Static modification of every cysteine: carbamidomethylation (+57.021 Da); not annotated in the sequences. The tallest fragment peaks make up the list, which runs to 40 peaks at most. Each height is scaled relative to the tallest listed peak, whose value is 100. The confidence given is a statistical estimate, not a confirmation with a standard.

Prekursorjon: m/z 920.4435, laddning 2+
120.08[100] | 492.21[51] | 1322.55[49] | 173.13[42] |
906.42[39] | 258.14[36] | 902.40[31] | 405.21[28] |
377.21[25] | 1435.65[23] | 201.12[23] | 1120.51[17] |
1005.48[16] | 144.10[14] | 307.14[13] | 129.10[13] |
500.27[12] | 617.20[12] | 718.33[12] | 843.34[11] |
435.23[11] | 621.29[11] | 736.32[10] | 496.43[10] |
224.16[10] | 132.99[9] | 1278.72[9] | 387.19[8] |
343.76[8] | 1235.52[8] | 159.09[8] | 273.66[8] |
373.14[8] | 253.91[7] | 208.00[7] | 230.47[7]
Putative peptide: SIGFISDDVGLDADKCK, confident, 99%
PTMs: only the fixed ones
Precursor mass error: +0.2 ppm
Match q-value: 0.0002
Identified fragments: 307.14 (y2); 435.23 (y3); 621.29 (y5); 736.32 (y6); 906.42 (y8); 1005.48 (y9); 1120.51 (y10); 1322.55 (y12); 1435.65 (y13); 718.33 (y13++); 201.12 (b2); 258.14 (b3); 405.21 (b4); 129.10 (y1-H2O); 387.19 (b4-H2O); 173.13 (a2); 377.21 (a4); 120.08 (imm. F)

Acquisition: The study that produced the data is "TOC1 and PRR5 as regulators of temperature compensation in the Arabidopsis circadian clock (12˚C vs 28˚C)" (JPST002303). The sample was sourced from Arabidopsis thaliana. Proteins were digested with trypsin. The instrument in this experiment was Orbitrap Exploris 480; ions were fragmented by HCD.